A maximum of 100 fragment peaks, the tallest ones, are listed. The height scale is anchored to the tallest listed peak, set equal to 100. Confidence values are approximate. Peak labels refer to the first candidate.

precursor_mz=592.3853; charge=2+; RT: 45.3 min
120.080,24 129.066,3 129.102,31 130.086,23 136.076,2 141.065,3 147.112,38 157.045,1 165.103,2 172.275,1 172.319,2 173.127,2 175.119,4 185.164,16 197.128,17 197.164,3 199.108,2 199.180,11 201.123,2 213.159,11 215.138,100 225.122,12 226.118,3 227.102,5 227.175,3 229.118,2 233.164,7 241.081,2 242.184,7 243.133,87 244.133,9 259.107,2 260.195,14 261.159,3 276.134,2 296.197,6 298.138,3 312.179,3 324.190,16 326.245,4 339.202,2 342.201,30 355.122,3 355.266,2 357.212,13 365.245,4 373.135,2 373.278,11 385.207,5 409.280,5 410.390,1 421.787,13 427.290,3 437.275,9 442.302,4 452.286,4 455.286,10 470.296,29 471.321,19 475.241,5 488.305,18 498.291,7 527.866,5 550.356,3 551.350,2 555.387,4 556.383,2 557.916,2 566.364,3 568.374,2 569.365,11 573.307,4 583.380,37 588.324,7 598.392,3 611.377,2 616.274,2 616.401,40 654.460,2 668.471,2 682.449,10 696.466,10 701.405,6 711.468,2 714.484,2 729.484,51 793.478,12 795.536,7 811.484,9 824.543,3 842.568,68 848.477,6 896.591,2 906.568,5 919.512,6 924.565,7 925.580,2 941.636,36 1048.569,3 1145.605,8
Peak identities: 147.112 y1; 260.195 y2; 373.278 y3; 488.305 y4; 616.401 y5; 729.484 y6; 365.245 y6++; 842.568 y7; 421.787 y7++; 941.636 y8; 471.321 y8++; 527.866 y9++; 243.133 b2; 342.201 b3; 455.286 b4; 568.374 b5; 696.466 b6; 811.484 b7; 924.565 b8; 129.102 y1-H2O; 130.086 y1-NH3; 242.184 y2-H2O; 355.266 y3-H2O; 470.296 y4-H2O; 598.392 y5-H2O; 711.468 y6-H2O; 225.122 b2-H2O; 324.190 b3-H2O; 437.275 b4-H2O; 550.356 b5-H2O; 793.478 b7-H2O; 906.568 b8-H2O; 215.138 a2; 427.290 a4; 668.471 a6; 583.380 precursor-H2O++; 185.164 LV-CO internal; 199.180 LI-CO internal; 201.123 DI-CO internal; 213.159 LV internal; 227.175 LI internal; 229.118 DI internal; 326.245 LVL internal; 357.212 IKD internal
Proposed peptide: ELVLIKDILK
Reliability: 0.99
Mods: none
Formula: C56H102N12O15
Precursor error: -2.3 ppm
Intensity explained: 77%
Backbone bonds with an ion: 9 of 9
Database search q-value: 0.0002
Precursor neutral mass: 1182.756 Da
Order taken from the database: none

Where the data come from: Cleavage enzyme: trypsin. For these measurements the instrument was Orbitrap Exploris 480 and fragmentation was done by HCD.